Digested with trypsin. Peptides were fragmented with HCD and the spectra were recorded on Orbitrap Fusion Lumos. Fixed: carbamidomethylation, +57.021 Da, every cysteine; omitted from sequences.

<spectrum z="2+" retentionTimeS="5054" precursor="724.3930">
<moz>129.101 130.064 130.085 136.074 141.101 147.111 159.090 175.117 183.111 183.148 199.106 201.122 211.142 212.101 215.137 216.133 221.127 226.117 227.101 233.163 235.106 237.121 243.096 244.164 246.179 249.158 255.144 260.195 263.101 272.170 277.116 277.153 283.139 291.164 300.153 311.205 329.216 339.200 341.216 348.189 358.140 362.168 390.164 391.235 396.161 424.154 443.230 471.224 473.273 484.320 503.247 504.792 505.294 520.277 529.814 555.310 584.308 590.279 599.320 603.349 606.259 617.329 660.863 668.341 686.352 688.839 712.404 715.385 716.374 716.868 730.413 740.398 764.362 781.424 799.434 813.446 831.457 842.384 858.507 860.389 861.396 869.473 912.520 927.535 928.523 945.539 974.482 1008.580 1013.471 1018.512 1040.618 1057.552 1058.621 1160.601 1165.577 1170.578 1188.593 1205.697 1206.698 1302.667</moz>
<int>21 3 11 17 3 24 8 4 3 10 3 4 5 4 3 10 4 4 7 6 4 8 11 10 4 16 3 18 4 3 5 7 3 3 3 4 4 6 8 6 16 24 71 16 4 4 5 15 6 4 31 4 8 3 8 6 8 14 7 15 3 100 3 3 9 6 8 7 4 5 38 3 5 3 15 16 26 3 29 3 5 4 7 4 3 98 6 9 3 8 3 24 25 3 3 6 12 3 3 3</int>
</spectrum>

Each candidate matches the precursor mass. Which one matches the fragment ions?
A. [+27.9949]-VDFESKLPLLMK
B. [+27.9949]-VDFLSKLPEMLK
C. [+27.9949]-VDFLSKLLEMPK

Answer: B

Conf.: 0.90
Fragment assignments: 147.11 y1 | 260.20 y2 | 391.24 y3 | 520.28 y4 | 617.33 y5 | 730.41 y6 | 858.51 y7 | 945.54 y8 | 473.27 y8^2+ | 1058.62 y9 | 529.81 y9^2+ | 1205.70 y10 | 603.35 y10^2+ | 660.86 y11^2+ | 243.10 b2 | 390.16 b3 | 503.25 b4 | 590.28 b5 | 831.46 b7 | 1057.55 b9 | 1188.59 b10 | 129.10 y1-18 | 130.09 y1-17 | 599.32 y5-18 | 712.40 y6-18 | 927.54 y8-18 | 1040.62 y9-18 | 813.45 b7-18 | 1170.58 b10-18 | 362.17 a3 | 1160.60 a10 | 715.39 p-18^2+ | 183.11 LS-18 internal | 183.15 LP-28 internal | 199.11 PE-28 internal | 201.12 LS internal | 211.14 LP internal | 216.13 SK internal | 227.10 PE internal | 235.11 DF-28 internal | 263.10 DF internal | 311.21 LSK-18 internal | 329.22 LSK internal | 348.19 FLS internal | 358.14 PEM internal | 471.22 LPEM internal | 1206.70 y10 isotope